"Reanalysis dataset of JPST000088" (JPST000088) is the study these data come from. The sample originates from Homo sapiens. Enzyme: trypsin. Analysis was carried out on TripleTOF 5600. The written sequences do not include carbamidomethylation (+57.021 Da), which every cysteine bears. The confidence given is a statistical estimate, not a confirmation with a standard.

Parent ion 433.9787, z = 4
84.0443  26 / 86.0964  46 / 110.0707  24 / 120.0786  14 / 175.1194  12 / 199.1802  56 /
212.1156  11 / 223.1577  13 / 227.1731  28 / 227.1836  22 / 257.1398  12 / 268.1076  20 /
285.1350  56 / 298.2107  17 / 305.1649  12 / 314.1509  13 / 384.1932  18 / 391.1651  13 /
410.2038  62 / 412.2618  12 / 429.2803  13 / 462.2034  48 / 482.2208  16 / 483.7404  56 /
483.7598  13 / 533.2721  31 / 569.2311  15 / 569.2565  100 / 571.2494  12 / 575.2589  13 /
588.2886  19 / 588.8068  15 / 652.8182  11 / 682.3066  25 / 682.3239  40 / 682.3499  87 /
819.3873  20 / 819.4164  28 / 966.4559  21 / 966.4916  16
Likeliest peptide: LLANQQVFHISCFR - confident
PTMs: only the fixed ones; Formula: C78H121N23O20S; Monoisotopic mass: 1731.8879 Da; Mass error: -1.3 ppm; Explained intensity: 64%; Bonds covered: 10 of 13; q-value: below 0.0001; From protein: LIM domain and actin-binding protein 1 (LIMA1, Q9UHB6); Species: Homo sapiens
What each peak is: 569.2565 (y4), 410.2038 (y6++), 483.7404 (y7++), 285.1350 (int(FH)), 199.1802 (a2), 86.0964 (L/I immonium), 682.3239 (y5), 533.2721 (y8++), 227.1731 (b2), 84.0443 (Q-NH3 immonium), 110.0707 (H immonium), 966.4559 (y7), 819.3873 (y6), 588.2886 (y9-H2O++), 298.2107 (b3), 482.2208 (y3), 120.0786 (F immonium), 305.1649 (y2-NH3), 257.1398 (int(FH-CO)), 412.2618 (b4), 175.1194 (y1), 652.8182 (y10-NH3++)